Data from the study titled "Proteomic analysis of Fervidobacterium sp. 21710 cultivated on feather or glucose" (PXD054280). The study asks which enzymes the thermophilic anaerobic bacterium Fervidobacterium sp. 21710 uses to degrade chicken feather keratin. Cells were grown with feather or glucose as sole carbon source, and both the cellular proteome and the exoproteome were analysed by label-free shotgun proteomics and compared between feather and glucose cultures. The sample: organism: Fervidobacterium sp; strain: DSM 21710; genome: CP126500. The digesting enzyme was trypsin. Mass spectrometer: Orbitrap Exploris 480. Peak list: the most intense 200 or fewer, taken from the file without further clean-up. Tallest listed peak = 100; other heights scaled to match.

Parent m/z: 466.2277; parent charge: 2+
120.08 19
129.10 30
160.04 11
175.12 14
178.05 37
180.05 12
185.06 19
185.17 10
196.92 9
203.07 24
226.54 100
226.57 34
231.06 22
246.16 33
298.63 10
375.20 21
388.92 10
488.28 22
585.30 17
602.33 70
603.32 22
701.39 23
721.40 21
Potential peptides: {"DDVNIEAR": "99%"}
PTMs: none; Calculated mass: 930.4407 Da; Mass error: +0.2 ppm; Intensity explained: 42%; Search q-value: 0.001; Residues the ladder does not order: none
Ions assigned: 175.12 y1; 203.07 a2; 231.06 b2; 246.16 y2; 375.20 y3; 488.28 y4; 585.30 y5-NH3; 602.33 y5; 701.39 y6